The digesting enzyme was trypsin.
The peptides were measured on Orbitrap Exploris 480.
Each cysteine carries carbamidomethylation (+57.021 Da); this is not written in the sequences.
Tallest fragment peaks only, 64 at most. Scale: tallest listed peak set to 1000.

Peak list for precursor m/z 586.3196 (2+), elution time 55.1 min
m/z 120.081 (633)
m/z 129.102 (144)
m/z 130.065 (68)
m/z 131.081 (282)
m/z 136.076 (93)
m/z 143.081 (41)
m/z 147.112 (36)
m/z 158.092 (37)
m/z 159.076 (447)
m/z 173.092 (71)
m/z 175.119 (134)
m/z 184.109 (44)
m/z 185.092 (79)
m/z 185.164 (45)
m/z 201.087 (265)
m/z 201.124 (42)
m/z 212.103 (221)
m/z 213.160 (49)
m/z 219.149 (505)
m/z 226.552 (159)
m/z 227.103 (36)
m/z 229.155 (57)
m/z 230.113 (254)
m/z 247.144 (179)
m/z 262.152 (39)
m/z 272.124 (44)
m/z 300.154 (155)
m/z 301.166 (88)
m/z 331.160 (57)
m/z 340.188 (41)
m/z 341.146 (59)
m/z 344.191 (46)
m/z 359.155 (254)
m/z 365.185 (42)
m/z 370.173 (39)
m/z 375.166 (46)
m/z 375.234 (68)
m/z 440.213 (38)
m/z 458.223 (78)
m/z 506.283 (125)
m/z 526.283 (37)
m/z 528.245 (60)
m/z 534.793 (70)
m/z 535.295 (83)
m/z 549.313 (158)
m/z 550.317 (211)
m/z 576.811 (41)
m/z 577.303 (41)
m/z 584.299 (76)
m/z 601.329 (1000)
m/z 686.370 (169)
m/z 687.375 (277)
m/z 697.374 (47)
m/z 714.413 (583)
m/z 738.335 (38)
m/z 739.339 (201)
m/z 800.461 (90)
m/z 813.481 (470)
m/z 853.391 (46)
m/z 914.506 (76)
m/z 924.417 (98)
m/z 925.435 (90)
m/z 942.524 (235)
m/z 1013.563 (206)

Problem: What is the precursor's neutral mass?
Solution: Take the m/z, subtract 1.00728, multiply what remains by 2, and you get 1170.625 Da.

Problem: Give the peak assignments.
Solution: 175.119 y1, 262.152 y2, 375.234 y3, 601.329 y5, 301.166 y5^2, 714.413 y6, 813.481 y7, 942.524 y8, 1013.563 y9, 159.076 b2, 230.113 b3, 359.155 b4, 458.223 b5, 158.092 y1-NH3, 584.299 y5-NH3, 212.103 b3-H2O, 341.146 b4-H2O, 440.213 b5-H2O, 131.081 a2, 331.160 a4, 143.081 int AA, 173.092 int AE-CO, 185.164 int VL-CO, 201.087 int AE, 201.124 int IS, 213.160 int VL, 227.103 int PE, 272.124 int AAE, 300.154 int AEV, 340.188 int LPE

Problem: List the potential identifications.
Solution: SAAEVLPEISR (prob. 99%)

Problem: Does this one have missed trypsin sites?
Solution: Zero missed sites.

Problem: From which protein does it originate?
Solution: Glycosyltransferase family 2 protein (CBS1_06790, A0ABX5QT46), residues 531 to 541.

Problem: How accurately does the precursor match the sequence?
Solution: The m/z should be 586.3195 in theory, so the error is +0.2 ppm.

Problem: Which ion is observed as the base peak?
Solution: m/z: 601.329 | Ion: y5 | Description: the last 5 residues (PEISR), charge 1+